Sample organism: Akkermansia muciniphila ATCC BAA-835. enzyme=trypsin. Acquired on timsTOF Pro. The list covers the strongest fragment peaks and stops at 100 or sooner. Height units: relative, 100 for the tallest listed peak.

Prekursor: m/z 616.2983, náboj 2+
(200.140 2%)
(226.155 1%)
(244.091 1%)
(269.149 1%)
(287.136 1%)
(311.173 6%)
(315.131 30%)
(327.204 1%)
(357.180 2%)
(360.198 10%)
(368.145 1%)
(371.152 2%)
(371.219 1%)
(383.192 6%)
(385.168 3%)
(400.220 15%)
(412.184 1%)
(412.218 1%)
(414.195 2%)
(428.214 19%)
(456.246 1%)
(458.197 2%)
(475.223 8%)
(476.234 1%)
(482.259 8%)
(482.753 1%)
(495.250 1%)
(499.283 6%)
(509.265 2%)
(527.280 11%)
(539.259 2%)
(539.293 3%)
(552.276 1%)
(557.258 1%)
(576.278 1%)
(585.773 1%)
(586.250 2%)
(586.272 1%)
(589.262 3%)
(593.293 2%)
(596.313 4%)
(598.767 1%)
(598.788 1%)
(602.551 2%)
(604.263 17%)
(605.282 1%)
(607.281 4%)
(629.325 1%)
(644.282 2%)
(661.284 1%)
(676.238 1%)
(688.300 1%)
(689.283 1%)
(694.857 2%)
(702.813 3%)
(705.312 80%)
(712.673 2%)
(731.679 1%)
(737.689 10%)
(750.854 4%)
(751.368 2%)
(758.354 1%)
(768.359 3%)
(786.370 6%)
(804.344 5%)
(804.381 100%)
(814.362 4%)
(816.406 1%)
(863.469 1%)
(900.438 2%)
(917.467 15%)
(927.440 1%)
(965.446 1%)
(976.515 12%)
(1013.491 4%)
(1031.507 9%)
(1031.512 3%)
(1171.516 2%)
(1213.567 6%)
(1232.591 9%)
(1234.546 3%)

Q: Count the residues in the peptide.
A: Residues: 11.

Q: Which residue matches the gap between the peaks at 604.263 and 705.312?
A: A gap of 101.049 fits threonine (T), residue mass 101.048.

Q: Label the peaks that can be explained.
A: 360.198 (y3 +GQR); 475.223 (y4 +D); 604.263 (y5 +E); 705.312 (y6 +T); 804.381 (y7 +V); 917.467 (y8 +I); 1031.512 (y9 +N); 315.131 (b3 +AEN); 428.214 (b4 +I); 527.280 (b5 +V); 458.197 (y4-NH3); 586.250 (y5-H2O); 786.370 (y7-H2O); 900.438 (y8-NH3); 1013.491 (y9-H2O); 509.265 (b5-H2O); 287.136 (a3); 400.220 (a4); 499.283 (a5); 244.091 (int EN); 327.204 (int NIV); 456.246 (int ENIV)

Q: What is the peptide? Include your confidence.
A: AENIVTEDGQR (0.99)